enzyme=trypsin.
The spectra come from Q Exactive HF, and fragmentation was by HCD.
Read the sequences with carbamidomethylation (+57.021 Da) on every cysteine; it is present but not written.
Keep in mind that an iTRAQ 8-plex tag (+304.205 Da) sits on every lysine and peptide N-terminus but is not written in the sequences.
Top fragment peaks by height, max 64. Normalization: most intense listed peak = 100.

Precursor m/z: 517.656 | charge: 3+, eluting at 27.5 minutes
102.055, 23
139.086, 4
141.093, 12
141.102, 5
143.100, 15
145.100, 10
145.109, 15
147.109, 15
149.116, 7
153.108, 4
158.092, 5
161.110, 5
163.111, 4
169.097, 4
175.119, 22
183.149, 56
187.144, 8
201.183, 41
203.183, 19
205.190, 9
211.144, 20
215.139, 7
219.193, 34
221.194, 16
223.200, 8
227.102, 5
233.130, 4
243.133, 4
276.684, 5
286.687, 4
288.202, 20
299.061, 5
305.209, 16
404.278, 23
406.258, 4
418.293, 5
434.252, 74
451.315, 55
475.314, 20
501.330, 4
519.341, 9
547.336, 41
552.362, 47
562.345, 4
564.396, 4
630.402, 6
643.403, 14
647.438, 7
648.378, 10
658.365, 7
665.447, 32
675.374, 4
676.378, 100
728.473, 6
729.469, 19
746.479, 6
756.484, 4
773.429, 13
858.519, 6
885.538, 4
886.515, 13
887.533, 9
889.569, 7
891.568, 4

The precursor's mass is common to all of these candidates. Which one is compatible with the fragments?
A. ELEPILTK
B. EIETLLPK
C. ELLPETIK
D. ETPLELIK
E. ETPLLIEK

A, which is ELEPILTK.

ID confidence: 99%
Peaks accounted for: [(451.315, "y1 +K"), (552.362, "y2 +T"), (276.684, "y2(2+)"), (665.447, "y3 +L"), (434.252, "b1 +E"), (547.336, "b2 +L"), (676.378, "b3 +E"), (773.429, "b4 +P"), (886.515, "b5 +I"), (647.438, "y3-18"), (658.365, "b3-18"), (406.258, "a1"), (519.341, "a2"), (648.378, "a3"), (858.519, "a5"), (183.149, "internal-PI-28"), (187.144, "internal-LT-28"), (211.144, "internal-PI"), (215.139, "internal-LT"), (227.102, "internal-EP"), (243.133, "internal-LE"), (102.055, "imm. E"), (305.209, "whole tag")]